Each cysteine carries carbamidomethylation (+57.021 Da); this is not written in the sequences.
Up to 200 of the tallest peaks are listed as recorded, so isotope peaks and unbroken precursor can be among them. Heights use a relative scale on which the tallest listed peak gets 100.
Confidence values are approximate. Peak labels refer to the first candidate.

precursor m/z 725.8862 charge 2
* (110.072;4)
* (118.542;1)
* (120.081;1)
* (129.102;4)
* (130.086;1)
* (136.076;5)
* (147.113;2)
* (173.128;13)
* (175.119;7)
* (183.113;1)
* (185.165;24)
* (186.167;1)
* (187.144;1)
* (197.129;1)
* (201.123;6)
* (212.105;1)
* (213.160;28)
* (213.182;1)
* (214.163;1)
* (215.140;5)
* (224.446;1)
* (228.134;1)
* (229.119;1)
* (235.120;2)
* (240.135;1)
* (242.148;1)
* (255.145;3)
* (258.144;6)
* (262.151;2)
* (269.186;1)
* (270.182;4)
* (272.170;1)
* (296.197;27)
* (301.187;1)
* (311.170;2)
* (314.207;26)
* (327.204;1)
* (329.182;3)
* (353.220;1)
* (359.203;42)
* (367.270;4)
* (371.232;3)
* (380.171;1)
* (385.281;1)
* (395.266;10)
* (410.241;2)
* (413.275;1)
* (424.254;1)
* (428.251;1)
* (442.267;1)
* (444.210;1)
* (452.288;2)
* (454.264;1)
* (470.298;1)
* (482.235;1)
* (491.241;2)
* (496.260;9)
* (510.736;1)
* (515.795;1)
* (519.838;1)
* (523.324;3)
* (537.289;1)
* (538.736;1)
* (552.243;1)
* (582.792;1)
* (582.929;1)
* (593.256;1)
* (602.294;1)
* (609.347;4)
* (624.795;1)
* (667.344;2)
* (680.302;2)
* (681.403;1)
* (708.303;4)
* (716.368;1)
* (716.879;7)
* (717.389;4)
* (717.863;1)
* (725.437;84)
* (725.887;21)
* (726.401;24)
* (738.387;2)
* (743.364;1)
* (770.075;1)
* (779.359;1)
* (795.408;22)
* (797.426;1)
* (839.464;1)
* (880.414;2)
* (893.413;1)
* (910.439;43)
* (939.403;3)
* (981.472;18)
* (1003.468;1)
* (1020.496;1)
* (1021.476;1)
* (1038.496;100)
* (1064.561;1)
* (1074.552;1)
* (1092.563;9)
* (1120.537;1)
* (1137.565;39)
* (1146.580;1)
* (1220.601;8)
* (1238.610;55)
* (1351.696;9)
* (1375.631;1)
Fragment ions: y1 +R (175.119), y2 +S (262.151), y3 +P (359.203), y4 +H (496.260), y5 +L (609.347), y6 +E (738.387), y7 +G (795.408), y8 +N[Deamidated] (910.439), y9 +A (981.472), y9 2+ (491.241), y10 +G (1038.496), y11 +V (1137.565), y12 +T (1238.610), y13 +L (1351.696), b2 +VL (213.160), b3 +T (314.207), b4 +V (413.275), b5 +G (470.298), b11 (1092.563), y8-NH3 (893.413), y9-H2O 2+ (482.235), y10-NH3 (1021.476), y11-NH3 (1120.537), y12-H2O (1220.601), y13-H2O 2+ (667.344), b3-H2O (296.197), b4-H2O (395.266), b5-H2O (452.288), b6-H2O (523.324), b11-H2O (1074.552), a2 (185.165), a4 (385.281), precursor-H2O 2+ (716.879), precursor 2+ (725.887), internal TV-CO (173.128), internal TV-H2O (183.113), internal LT-CO (187.144), internal LT-H2O (197.129), internal TV (201.123), internal LT (215.140), internal VGA (228.134), internal HP (235.120), internal TVG-H2O (240.135), internal TVG (258.144), internal TVGA (329.182), H immonium (110.072), a2 isotope (186.167), b2 isotope (214.163)
Candidate peptides:
1) VLTVGAN[Deamidated]GELHPSR [near certain, 99%]
Chemical formula: C62H103N19O21; Calculated monoisotopic mass: 1449.7576 Da; Mass error: +0.2 ppm; Bond coverage: 13 of 13; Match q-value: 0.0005; Neutral mass: 1449.758 Da; Order not shown by the fragments: none

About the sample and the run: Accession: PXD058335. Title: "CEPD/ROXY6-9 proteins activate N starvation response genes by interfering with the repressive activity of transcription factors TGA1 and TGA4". Sample: Arabidopsis thaliana. Roots labeled with 150 µM biotin for 1 h; streptavidin bead enrichment of biotinylated proteins, SDS-PAGE in-gel trypsin digest, C18 StageTip cleanup; nanoLC-MS/MS on Q Exactive HF, DDA top10 HCD. Recorded for this sample: strain: Col-0; material: root; treatment: biotin 150 µM, 1 h; extract: streptavidin pull-down of biotinylated proteins. Digestion was done with trypsin. Spectra were acquired on Q Exactive HF. Fragments with a clear isotope pattern were recalculated as singly charged ions.